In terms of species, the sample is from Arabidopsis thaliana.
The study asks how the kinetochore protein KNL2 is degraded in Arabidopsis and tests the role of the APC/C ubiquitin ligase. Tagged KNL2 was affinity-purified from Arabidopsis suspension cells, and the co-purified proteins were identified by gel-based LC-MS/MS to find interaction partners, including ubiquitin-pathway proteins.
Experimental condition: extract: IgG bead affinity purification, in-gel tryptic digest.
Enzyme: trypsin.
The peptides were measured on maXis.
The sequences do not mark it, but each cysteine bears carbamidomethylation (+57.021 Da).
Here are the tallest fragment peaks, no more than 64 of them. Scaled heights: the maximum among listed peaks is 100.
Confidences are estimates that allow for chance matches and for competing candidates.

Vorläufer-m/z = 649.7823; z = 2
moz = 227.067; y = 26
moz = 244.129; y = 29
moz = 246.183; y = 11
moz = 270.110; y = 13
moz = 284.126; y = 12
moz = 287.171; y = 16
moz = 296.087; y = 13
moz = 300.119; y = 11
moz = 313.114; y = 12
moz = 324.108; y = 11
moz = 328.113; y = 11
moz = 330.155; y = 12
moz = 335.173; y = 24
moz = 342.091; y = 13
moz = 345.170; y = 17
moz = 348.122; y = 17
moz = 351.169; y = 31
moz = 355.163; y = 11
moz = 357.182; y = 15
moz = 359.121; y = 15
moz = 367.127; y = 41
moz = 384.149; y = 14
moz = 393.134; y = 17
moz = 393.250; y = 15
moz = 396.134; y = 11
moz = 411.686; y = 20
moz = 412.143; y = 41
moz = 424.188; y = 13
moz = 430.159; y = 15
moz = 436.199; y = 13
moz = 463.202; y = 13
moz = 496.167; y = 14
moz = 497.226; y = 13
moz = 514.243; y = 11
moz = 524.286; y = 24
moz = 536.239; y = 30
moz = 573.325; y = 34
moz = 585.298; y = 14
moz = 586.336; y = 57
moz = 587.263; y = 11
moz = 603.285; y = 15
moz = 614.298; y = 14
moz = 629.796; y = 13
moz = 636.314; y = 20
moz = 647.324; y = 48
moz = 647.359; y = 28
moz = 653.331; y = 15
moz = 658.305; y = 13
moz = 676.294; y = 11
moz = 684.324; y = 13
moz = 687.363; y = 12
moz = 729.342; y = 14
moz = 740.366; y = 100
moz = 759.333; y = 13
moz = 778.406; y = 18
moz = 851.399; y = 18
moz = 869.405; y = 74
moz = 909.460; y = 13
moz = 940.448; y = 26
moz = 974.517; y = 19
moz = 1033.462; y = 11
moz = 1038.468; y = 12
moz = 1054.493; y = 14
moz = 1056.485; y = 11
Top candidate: EDNAESEMFVK - 99%
Modified residues: none
Monoisotopic mass: 1297.5496 Da
Mass error: +0.3 ppm
Order not shown by the fragments: E1-D2, V10-K11
Identified fragments: 740.366 (y6), 869.405 (y7), 412.143 (b4-H2O), 227.067 (b2-H2O), 940.448 (y8), 524.286 (y4), 636.314 (y5-NH3), 851.399 (y7-H2O), 348.122 (internal SEM), 393.250 (y3), 359.121 (b3), 653.331 (y5), 430.159 (b4), 1054.493 (y9), 342.091 (b3-NH3), 246.183 (y2)